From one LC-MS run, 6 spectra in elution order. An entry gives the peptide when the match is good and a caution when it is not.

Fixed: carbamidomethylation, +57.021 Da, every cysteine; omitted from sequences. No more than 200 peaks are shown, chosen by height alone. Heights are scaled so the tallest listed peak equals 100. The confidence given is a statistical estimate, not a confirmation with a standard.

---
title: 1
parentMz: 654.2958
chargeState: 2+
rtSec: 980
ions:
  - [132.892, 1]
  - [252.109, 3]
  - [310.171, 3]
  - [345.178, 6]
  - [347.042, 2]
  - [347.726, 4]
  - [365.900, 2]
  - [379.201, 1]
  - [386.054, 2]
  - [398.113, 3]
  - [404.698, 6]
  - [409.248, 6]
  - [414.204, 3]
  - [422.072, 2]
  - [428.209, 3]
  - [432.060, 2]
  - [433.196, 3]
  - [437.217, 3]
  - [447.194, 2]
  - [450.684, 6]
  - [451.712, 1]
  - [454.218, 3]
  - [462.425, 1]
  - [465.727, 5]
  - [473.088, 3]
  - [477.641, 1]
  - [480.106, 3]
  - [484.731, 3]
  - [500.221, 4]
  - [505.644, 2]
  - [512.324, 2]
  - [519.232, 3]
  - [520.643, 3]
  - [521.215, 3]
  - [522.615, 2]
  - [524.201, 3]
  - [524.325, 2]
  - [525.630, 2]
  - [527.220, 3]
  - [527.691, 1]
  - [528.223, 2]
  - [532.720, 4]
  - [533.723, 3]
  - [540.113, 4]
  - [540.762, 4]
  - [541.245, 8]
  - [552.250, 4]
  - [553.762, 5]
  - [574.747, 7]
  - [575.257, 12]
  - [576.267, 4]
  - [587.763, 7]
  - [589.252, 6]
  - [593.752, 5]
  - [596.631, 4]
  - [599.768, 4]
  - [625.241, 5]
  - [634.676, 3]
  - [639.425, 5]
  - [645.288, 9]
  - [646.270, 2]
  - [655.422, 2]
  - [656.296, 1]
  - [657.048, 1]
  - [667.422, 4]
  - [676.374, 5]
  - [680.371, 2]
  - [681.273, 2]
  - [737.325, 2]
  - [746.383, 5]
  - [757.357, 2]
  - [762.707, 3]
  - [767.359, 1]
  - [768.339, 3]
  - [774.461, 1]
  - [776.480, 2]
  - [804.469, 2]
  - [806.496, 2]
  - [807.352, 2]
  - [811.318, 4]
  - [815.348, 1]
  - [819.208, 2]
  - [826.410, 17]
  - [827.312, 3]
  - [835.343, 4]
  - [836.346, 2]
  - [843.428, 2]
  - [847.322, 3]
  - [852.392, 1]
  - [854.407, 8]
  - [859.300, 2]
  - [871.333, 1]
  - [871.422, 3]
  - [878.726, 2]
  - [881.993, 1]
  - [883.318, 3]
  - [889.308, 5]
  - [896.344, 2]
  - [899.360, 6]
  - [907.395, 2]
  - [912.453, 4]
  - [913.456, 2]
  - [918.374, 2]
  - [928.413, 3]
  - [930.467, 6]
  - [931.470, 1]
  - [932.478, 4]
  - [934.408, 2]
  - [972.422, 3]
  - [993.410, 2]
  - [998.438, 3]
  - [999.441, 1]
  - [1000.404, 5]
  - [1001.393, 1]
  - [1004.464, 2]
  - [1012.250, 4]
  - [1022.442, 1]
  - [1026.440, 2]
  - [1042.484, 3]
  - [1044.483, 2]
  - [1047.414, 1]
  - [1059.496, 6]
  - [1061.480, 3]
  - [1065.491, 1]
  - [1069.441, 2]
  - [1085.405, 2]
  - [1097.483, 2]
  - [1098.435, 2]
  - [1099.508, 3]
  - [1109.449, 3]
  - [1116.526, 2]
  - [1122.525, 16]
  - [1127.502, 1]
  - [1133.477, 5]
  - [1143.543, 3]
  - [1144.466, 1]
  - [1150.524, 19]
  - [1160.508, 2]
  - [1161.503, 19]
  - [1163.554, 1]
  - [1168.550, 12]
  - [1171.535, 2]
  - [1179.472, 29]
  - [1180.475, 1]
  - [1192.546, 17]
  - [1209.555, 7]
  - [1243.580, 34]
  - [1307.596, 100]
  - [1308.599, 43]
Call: M(ox)TESYRDVYK [fairly confident, 85%]
Mods: oxidation on M1
Formula: C56H86N14O20S
Bond coverage: 7 of 9
Peak assignments:
m/z 310.171: y2
m/z 409.248: y3
m/z 645.288: precursor-18^2
m/z 680.371: y5
m/z 826.410: y6-17
m/z 843.428: y6
m/z 899.360: b7
m/z 912.453: y7-18
m/z 913.456: y7-18+i
m/z 930.467: y7
m/z 931.470: y7+i
m/z 998.438: b8
m/z 999.441: b8+i
m/z 1042.484: y8-17
m/z 1059.496: y8
m/z 1097.483: b9-64
m/z 1143.543: y9-17
m/z 1144.466: b9-17
m/z 1161.503: b9
m/z 1307.596: precursor
m/z 1308.599: precursor+i

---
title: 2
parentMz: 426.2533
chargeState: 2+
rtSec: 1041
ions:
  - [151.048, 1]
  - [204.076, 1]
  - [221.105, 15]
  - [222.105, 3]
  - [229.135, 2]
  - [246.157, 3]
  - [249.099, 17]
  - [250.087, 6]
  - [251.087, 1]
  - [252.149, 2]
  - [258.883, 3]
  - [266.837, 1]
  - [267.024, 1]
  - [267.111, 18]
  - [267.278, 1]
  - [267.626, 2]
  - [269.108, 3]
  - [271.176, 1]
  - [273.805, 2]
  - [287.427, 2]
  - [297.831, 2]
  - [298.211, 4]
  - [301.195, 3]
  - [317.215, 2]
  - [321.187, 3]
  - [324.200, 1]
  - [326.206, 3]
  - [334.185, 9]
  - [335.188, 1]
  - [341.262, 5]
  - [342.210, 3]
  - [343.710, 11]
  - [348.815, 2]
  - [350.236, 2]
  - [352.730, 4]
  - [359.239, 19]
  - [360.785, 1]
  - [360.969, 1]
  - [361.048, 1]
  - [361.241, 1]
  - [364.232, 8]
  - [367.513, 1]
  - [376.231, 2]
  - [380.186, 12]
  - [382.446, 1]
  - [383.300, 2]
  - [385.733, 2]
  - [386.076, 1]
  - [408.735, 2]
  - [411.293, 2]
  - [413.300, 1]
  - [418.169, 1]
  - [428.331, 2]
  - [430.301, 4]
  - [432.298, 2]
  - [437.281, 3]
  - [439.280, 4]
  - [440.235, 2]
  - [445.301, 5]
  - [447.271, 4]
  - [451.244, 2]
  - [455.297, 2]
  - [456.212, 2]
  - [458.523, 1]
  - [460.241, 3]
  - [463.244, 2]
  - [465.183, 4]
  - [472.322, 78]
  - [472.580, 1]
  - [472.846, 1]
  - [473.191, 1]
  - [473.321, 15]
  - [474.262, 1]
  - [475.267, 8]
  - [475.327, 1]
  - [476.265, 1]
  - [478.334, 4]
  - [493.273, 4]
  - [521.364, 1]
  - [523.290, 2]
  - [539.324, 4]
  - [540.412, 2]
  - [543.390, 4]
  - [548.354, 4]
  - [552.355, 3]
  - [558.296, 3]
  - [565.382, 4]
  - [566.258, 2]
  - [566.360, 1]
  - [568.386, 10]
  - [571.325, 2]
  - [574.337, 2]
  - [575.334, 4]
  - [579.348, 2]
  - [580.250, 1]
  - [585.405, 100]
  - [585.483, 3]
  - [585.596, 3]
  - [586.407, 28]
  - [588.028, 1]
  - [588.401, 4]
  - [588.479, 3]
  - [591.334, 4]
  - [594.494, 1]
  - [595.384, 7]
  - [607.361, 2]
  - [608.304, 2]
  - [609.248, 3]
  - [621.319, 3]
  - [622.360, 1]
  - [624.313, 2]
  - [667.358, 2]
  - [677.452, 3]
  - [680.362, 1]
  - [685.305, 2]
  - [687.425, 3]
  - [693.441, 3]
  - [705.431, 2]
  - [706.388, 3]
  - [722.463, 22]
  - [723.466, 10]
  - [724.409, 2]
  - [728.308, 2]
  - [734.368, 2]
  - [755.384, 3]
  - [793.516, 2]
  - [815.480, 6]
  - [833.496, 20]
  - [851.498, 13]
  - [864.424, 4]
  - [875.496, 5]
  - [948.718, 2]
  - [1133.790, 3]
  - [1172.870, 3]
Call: unidentified

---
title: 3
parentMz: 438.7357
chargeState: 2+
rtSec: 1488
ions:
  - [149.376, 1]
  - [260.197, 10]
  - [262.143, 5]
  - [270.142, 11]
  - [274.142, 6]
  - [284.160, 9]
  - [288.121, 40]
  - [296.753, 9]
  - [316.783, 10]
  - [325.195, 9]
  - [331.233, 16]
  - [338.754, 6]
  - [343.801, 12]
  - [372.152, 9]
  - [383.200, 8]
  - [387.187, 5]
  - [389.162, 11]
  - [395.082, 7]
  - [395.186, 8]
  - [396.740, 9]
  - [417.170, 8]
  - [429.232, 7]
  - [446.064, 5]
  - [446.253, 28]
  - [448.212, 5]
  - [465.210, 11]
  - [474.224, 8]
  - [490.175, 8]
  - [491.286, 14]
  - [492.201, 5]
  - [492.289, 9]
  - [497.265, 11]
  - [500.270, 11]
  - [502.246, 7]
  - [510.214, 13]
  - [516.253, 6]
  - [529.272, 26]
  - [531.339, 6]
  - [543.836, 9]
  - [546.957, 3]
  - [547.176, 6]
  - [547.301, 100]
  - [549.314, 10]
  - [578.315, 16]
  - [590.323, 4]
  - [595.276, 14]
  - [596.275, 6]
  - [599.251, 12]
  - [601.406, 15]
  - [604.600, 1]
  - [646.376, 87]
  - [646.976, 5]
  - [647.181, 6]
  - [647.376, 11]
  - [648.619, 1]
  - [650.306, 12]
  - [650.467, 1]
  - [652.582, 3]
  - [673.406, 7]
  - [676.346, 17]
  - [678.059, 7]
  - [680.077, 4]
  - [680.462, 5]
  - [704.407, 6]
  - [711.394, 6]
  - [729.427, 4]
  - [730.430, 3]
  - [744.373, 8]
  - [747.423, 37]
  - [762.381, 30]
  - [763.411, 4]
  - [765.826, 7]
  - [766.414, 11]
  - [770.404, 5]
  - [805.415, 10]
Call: ETVTDALK [fairly confident, 95%]
Mods: none
Formula: C37H65N9O15
Bond coverage: 6 of 7
Peak assignments:
m/z 260.197: y2
m/z 331.233: y3
m/z 387.187: int. VTDA
m/z 429.232: y4-17
m/z 446.253: y4
m/z 547.301: y5
m/z 646.376: y6
m/z 647.376: y6+i
m/z 747.423: y7

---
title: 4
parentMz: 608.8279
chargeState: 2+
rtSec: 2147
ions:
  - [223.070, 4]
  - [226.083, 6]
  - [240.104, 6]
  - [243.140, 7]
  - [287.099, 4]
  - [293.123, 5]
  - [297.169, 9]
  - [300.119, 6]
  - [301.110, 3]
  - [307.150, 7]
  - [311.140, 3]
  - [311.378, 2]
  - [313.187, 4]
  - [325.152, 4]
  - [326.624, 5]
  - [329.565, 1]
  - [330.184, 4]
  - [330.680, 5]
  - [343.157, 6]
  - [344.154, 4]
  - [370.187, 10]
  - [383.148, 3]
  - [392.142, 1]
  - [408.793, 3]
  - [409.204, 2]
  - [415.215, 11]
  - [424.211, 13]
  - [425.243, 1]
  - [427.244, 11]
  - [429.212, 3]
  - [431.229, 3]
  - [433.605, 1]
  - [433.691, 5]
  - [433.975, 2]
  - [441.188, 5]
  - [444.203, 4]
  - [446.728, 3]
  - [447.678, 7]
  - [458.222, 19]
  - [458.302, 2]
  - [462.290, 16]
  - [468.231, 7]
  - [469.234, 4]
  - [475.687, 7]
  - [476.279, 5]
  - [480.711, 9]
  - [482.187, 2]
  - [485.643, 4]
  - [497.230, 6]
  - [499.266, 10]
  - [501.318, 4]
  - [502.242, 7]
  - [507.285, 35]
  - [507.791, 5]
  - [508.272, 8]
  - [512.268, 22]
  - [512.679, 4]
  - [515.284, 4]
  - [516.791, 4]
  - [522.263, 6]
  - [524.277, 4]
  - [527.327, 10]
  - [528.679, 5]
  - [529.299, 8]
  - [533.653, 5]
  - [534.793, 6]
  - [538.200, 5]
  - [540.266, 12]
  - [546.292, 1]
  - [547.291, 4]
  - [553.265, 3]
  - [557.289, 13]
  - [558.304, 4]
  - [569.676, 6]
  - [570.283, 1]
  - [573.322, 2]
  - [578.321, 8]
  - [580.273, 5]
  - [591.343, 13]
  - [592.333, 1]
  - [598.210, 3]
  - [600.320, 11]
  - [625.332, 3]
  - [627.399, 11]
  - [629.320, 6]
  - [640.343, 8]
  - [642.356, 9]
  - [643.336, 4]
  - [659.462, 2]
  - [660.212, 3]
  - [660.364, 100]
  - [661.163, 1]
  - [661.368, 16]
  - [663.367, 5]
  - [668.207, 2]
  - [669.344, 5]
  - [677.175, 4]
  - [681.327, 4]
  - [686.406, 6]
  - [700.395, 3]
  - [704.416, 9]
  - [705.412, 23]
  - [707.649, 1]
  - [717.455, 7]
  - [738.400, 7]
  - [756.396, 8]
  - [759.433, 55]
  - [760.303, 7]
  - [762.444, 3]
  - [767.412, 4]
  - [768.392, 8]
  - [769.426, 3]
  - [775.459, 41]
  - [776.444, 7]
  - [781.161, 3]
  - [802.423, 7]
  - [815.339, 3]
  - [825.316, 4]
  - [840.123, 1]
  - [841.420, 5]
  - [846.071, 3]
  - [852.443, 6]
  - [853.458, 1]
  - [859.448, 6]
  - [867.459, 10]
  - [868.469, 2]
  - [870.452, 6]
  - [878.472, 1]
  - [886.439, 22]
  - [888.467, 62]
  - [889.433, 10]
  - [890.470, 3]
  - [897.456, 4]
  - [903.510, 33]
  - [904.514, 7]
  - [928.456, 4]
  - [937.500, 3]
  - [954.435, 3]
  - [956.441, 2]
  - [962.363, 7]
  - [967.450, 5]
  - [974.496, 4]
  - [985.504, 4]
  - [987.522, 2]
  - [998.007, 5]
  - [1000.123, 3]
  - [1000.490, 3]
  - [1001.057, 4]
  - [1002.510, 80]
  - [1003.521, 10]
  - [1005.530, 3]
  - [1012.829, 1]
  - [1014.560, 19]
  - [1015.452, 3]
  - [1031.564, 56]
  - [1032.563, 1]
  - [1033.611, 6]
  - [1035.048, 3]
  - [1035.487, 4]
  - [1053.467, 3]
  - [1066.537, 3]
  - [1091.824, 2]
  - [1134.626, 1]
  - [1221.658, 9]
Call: no confident match

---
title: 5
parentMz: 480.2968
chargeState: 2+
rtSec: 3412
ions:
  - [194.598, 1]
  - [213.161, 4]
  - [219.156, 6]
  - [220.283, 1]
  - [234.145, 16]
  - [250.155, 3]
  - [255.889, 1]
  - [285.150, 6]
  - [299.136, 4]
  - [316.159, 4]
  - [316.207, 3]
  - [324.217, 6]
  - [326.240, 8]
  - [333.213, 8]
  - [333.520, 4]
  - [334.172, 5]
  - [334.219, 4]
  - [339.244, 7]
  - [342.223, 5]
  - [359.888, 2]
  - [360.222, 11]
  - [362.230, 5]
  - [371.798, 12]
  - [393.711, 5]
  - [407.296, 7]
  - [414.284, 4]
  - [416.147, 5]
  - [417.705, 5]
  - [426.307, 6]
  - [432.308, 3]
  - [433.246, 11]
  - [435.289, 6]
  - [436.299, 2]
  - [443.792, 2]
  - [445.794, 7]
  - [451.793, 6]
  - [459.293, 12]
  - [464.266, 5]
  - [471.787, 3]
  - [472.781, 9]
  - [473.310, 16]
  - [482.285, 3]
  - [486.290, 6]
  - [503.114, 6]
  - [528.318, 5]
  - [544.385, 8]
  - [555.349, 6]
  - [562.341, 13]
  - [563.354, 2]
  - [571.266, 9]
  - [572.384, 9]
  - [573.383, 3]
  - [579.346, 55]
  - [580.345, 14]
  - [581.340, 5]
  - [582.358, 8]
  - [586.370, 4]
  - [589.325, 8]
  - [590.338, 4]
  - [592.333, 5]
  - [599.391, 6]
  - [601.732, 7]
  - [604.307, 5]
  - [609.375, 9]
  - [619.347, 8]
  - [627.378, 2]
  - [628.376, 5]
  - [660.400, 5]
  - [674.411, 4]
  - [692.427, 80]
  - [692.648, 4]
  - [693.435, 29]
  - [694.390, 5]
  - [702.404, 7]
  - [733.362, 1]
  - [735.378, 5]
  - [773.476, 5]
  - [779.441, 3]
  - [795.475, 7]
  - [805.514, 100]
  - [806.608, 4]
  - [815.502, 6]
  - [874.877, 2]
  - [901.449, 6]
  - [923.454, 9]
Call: LVKQSAVSK [doubtful, 25%]
Peak assignments:
m/z 213.161: b2
m/z 234.145: y2
m/z 333.213: y3
m/z 471.787: precursor-17^2
m/z 599.391: a6
m/z 609.375: b6-18
m/z 619.347: y6
m/z 627.378: b6
m/z 795.475: b8-18

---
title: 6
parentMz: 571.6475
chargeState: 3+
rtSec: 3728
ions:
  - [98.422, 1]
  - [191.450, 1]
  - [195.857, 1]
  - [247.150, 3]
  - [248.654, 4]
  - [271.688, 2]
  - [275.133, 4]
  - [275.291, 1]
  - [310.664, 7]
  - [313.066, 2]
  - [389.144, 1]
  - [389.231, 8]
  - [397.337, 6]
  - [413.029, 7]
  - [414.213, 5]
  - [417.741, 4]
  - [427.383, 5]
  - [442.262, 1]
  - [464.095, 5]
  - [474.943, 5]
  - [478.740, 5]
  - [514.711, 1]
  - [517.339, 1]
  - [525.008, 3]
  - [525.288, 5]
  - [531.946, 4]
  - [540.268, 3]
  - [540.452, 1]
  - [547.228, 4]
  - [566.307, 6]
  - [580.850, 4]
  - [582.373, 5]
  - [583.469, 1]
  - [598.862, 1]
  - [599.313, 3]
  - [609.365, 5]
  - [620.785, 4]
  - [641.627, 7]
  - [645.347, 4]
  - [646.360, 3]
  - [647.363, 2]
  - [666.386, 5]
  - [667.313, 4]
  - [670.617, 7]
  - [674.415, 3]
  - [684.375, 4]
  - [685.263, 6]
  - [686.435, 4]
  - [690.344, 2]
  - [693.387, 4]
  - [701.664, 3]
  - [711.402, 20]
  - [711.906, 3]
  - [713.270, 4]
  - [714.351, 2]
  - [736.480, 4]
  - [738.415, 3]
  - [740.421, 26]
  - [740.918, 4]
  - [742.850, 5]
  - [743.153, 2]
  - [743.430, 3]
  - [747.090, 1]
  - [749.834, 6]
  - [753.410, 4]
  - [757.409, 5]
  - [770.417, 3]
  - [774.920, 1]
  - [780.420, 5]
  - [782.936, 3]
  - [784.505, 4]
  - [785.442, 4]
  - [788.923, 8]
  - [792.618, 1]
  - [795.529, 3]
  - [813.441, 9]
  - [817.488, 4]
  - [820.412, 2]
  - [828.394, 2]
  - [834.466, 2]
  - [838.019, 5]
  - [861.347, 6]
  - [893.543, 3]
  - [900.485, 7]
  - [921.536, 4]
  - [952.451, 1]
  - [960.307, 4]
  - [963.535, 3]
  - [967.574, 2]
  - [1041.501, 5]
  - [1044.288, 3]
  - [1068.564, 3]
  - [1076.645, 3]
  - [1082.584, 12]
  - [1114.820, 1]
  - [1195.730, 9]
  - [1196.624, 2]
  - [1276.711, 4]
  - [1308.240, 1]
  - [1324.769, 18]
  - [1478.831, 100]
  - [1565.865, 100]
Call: unknown

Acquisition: enzyme=trypsin. Recorded on timsTOF Pro.